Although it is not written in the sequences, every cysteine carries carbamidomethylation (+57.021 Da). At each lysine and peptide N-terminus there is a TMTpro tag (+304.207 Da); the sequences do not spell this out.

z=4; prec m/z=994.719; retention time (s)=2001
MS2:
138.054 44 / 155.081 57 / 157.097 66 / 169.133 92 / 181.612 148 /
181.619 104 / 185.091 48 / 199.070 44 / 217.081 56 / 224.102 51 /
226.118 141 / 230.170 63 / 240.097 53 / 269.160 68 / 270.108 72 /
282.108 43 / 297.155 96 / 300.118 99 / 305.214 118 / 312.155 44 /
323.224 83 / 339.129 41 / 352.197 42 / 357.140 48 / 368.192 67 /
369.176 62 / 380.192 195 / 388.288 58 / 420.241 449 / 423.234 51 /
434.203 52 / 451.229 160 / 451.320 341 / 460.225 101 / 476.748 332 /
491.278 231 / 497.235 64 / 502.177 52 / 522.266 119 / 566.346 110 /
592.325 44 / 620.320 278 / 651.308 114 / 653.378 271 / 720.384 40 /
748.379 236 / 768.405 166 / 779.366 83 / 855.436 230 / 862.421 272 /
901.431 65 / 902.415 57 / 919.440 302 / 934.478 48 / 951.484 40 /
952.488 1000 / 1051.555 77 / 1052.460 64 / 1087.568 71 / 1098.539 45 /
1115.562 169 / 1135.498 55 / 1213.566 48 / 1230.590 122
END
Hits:
1. N(+0.98)AEQNGPVDGQGDNPGPQAAEQGTDTAVPSDSDK [high]
Modifications: deamidation on N1 | Calculated mass: 3974.8499 Da | Intensity explained: 81% | Cleavages seen: 15 of 33 | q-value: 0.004 | From protein: Heat shock 70 kDa protein 4 (HSPA4, P34932) | Position in protein: 799-832 | Measured neutral mass: 3974.847 Da | Order taken from the database: P7-V8, G10-A27
Annotated peaks:
* 451.320 = y1
* 566.346 = y2
* 653.378 = y3
* 768.405 = y4
* 855.436 = y5
* 952.488 = y6
* 476.748 = y6^2
* 1051.555 = y7
* 420.241 = b1
* 491.278 = b2
* 620.320 = b3
* 748.379 = b4
* 862.421 = b5
* 919.440 = b6
* 1115.562 = b8
* 1230.590 = b9
* 934.478 = y6-18
* 901.431 = b6-18
* 902.415 = b6-17
* 1098.539 = b8-17
* 1213.566 = b9-17
* 592.325 = a3
* 720.384 = a4
* 1087.568 = a8
* 155.081 = GP internal
* 157.097 = PS-28 internal
* 185.091 = PS internal
* 199.070 = TD-18 internal
* 217.081 = TD internal
* 226.118 = PQ internal
* 282.108 = PSD-18 internal
* 297.155 = PQA internal
* 300.118 = PSD internal
* 312.155 = PVD internal
* 368.192 = NGPV internal
* 369.176 = GPVD internal
* 380.192 = PGPQ internal
* 451.229 = PGPQA internal
* 497.235 = PVDGQ internal
* 502.177 = PSDSD internal
* 522.266 = PGPQAA internal
* 305.214 = cleaved tag

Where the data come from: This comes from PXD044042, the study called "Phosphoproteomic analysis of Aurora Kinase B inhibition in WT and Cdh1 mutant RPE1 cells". Sampled organism(s): Homo sapiens. The digestion used trypsin. The mass spectrometer used was Orbitrap Eclipse, with HCD as the fragmentation method.